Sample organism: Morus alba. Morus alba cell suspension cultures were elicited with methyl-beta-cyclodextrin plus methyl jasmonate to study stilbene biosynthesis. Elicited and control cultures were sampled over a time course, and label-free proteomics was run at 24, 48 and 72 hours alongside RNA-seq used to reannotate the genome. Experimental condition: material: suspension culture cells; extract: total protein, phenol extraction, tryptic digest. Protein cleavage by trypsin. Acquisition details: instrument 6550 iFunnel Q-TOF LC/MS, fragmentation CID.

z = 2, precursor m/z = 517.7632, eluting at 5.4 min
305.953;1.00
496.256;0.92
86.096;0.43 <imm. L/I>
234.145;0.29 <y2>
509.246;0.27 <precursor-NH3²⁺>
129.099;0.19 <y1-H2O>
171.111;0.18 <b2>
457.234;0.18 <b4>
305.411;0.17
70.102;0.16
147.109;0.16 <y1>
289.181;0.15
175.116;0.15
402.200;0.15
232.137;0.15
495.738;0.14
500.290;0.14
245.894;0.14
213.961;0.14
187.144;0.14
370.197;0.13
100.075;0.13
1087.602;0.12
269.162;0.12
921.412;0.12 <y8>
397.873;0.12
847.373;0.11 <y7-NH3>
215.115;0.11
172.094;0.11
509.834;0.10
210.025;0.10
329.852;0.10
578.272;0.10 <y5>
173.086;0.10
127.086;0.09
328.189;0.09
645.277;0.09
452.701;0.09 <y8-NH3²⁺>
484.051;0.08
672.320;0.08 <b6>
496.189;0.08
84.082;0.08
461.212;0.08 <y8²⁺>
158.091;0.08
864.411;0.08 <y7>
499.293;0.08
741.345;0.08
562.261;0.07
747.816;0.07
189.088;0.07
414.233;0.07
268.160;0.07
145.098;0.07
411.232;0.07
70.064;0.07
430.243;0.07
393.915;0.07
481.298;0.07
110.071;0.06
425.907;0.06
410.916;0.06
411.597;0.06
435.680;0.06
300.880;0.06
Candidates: {"LGDK[+43.0058]QSESK": "strong"}
Modifications: carbamylation on K4
Molecular formula: C41H71N13O18
Mass error: +7.6 ppm
Share of listed intensity explained: 26%
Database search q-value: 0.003
Source protein: ATP synthase subunit beta (L484_025862, W9R2H6)
Protein positions: 282-290
Measured neutral mass: 1033.512 Da
Residues whose order the peaks leave open: D3-K4, Q5-S6